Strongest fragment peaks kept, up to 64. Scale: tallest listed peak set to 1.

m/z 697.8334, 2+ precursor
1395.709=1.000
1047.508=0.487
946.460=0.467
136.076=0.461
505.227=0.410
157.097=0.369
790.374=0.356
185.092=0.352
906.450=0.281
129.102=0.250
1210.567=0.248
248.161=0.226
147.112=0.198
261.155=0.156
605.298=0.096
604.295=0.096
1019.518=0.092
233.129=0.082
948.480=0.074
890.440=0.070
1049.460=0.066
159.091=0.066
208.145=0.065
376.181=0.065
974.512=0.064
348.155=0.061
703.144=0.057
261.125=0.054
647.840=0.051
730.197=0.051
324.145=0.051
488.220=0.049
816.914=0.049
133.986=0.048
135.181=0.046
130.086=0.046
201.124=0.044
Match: SPYTGVWVEDNK
Est. probability: 99%
Formula: C63H91N15O21
Monoisotopic mass: 1393.6514 Da
Precursor mass error: +0.6 ppm
Bonds covered: 9 of 11
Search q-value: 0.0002
Organism: Trichoplusia ni
Order taken from the database: S1-P2, G5-V6
What each peak is: 1047.508 is y9; 946.460 is y8; 136.076 is immonium Y; 505.227 is y4; 157.097 is a2; 790.374 is y6; 185.092 is b2; 129.102 is y1-H2O; 1210.567 is y10; 147.112 is y1; 261.155 is y2; 605.298 is b6; 604.295 is y5; 233.129 is PY-CO internal; 890.440 is b8; 159.091 is immonium W; 376.181 is y3; 348.155 is b3; 261.125 is PY internal; 130.086 is y1-NH3

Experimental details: Species listed for the study: Spodoptera frugiperda and Trichoplusia ni. The protease here was trypsin. Fragment peaks have been charge-reduced to 1+ wherever their charge could be determined.